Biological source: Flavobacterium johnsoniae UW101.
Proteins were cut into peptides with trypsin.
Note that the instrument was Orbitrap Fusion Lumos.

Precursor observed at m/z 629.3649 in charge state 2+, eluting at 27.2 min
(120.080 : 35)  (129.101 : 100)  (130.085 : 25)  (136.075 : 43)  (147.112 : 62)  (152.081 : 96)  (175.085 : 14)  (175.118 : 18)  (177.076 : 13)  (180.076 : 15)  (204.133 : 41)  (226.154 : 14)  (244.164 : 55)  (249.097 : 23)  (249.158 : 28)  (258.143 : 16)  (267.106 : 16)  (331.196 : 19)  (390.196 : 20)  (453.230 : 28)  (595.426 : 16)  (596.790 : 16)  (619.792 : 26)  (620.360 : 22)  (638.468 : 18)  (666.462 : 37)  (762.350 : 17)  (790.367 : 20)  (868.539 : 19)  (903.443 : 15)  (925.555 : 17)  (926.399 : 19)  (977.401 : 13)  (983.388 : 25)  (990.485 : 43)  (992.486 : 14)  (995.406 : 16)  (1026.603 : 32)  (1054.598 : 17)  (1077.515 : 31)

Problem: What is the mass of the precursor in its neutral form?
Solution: The value is 1256.715 Da, the product of (m/z − 1.00728) and 2.

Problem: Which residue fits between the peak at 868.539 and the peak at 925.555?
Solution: The step is 57.016; glycine (G) has residue mass 57.021 and matches it.

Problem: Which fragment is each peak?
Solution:
mz,ion
129.101,y1-H2O
130.085,y1-NH3
147.112,y1
204.133,y2
390.196,y4
595.426,b5
620.360,p-H2O 2+
638.468,a6
666.462,b6
868.539,b7
925.555,b8
1026.603,a9
1054.598,b9

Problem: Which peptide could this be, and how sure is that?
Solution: RVILLAW[Oxidation]GEGK 90%

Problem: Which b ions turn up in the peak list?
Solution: b5, b6, b7, b8 and b9.